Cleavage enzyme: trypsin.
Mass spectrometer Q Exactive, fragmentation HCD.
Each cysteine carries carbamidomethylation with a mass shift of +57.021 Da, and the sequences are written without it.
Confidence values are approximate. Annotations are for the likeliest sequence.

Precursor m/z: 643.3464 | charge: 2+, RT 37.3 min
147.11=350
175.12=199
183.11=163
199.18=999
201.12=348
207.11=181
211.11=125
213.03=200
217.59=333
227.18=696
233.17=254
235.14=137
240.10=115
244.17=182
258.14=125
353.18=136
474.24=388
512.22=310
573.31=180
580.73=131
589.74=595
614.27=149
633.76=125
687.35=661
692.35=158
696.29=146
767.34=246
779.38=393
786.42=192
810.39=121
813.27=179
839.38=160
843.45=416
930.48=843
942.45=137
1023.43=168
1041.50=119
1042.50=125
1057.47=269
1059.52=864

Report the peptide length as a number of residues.
12 residues long.

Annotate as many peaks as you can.
175.12	y1
474.24	y4
573.31	y5
687.35	y6
786.42	y7
843.45	y8
930.48	y9
1059.52	y10
227.18	b2
1041.50	y10-H2O
1042.50	y10-NH3
199.18	a2

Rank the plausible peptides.
1. LLESGVNVNQGR, firm, 99%

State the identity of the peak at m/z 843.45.
The m/z 843.45 peak is y8, meaning the last 8 residues (GVNVNQGR), charge 1+.

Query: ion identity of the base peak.
Peak m/z 199.18 -> a2: the first 2 residues (LL), charge 1+, minus CO.

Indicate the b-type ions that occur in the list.
b2.